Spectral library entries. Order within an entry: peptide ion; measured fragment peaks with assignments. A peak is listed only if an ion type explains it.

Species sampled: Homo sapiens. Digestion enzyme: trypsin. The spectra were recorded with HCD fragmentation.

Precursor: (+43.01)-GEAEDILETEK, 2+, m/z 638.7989
101.035 (50%) b1
102.055 (65%) E immonium
129.102 (27%) y1-H2O
130.086 (17%) y1-NH3
147.113 (27%) y1
173.092 (21%) int. EA-CO
201.087 (14%) int. EA
201.123 (12%) int. DI-CO
213.086 (9%) int. ET-H2O
229.117 (10%) int. DI
230.077 (100%) b2
231.097 (5%) int. ET
243.135 (7%) int. LE
245.077 (12%) int. ED
258.145 (12%) y2-H2O
276.155 (21%) y2
301.114 (33%) b3
316.114 (31%) int. AED
326.168 (7%) int. LET-H2O
342.201 (6%) int. DIL
344.181 (6%) int. LET
358.162 (12%) int. EDI
377.203 (52%) y3
471.246 (7%) int. EDIL
488.236 (19%) y4-H2O
506.245 (46%) y4
545.180 (9%) b5
601.317 (9%) y5-H2O
619.329 (45%) y5
732.412 (22%) y6
829.428 (11%) y7-H2O
847.440 (46%) y7
958.475 (11%) y8-H2O
976.483 (23%) y8
1047.519 (26%) y9
How sure: 0.99

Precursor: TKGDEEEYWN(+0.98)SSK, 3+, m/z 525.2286
102.055 (38%) E immonium
129.102 (33%) y1-H2O
136.076 (100%) Y immonium
147.112 (11%) y1
159.091 (36%) W immonium
217.081 (5%) int. DE-CO
230.149 (7%) b2
234.145 (8%) y2
241.082 (12%) int. EE-H2O
245.076 (8%) int. DE
259.092 (10%) int. EE
265.117 (16%) int. EY-CO
293.113 (9%) int. EY
303.132 (12%) y5-NH3²⁺
321.176 (19%) y3
393.177 (6%) y6²⁺
402.200 (7%) b4
418.190 (5%) y4-H2O
436.204 (66%) y4
513.232 (7%) b5-H2O
531.239 (10%) b5
604.269 (8%) y5-H2O
622.283 (58%) y5
642.273 (8%) b6-H2O
660.283 (20%) b6
771.310 (7%) b7-H2O
785.345 (31%) y6
789.325 (35%) b7
914.384 (7%) y7
952.383 (10%) b8
How sure: 0.99

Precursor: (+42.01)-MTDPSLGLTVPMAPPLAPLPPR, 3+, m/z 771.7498
146.063 (12%) a1
174.058 (20%) b1
183.149 (3%) int. PL-CO
199.071 (3%) int. TD-H2O
201.106 (9%) int. PM-CO
211.144 (3%) int. PL
217.082 (12%) int. TD
229.101 (18%) int. PM
257.095 (7%) b2-H2O
275.106 (5%) b2
282.181 (3%) int. PLA
290.184 (4%) y5²⁺
300.138 (24%) int. PMA
308.197 (5%) int. PPL
355.197 (3%) int. PSLG
369.225 (12%) y3
372.122 (17%) b3-H2O
379.234 (10%) int. APPL
390.133 (5%) b3
430.771 (5%) y8²⁺
468.283 (5%) int. PSLGL
479.298 (100%) y9²⁺
487.186 (5%) b4
514.817 (4%) y10²⁺
556.207 (11%) b5-H2O
579.362 (40%) y5
628.863 (24%) y12²⁺
669.293 (12%) b6-H2O
687.302 (3%) b6
726.313 (4%) b7-H2O
744.323 (8%) b7
763.484 (3%) y7
860.536 (14%) y8
957.588 (50%) y9
1028.626 (7%) y10
1039.513 (4%) b10-H2O
1256.719 (24%) y12
How sure: 0.99

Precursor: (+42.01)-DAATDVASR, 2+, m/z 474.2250
112.087 (4%) R-NH3 immonium
130.050 (14%) a1
155.082 (15%) int. AT-H2O
173.092 (5%) int. AT
175.119 (25%) y1
201.087 (100%) a2
211.071 (23%) b2-H2O
217.081 (6%) int. TD
229.082 (53%) b2
245.125 (7%) y2-NH3
262.150 (9%) y2
300.119 (7%) b3
333.187 (20%) y3
351.183 (6%) y7-H2O²⁺
432.256 (58%) y4
547.282 (44%) y5
630.319 (5%) y6-H2O
648.330 (79%) y6
701.355 (29%) y7-H2O
719.369 (61%) y7
How sure: 0.99